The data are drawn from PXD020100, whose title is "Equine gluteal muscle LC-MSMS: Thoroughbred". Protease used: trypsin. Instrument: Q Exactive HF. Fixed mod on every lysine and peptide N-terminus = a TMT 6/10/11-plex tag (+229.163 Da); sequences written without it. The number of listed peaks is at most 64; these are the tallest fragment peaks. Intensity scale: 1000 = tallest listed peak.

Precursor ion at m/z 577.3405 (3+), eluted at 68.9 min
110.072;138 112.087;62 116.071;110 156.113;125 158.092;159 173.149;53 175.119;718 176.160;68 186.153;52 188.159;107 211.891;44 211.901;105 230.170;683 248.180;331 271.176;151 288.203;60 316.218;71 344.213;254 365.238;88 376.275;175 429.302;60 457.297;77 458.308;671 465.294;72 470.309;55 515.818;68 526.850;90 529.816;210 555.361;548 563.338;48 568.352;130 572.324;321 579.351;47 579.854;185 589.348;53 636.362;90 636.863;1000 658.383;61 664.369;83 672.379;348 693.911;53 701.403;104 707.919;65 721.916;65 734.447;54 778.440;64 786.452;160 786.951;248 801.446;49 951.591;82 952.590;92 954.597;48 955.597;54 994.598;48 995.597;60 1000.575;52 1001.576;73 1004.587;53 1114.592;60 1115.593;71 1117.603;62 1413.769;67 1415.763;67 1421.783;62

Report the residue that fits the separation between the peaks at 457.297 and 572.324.
The step is 115.027; aspartate (D) has residue mass 115.027 and matches it.

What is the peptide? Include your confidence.
* NIDKEVDAVLR - 0.99

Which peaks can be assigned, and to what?
636.863 -> b7++; 175.119 -> y1; 230.170 -> cleaved tag; 458.308 -> y4; 672.379 -> b8++; 572.324 -> b3; 344.213 -> b1; 529.816 -> b5++; 579.854 -> y8++; 158.092 -> y1-NH3; 271.176 -> y2-NH3; 701.403 -> internal-DKEV; 457.297 -> b2; 465.294 -> b4++; 316.218 -> a1; 721.916 -> b9++; 112.087 -> Imm-R-NH3; 429.302 -> a2; 288.203 -> y2; 693.911 -> y10++; 801.446 -> y7; 579.351 -> b6++

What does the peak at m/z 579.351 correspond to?
m/z: 579.351 | Ion: b6++ | Description: the first 6 residues (NIDKEV), charge 2+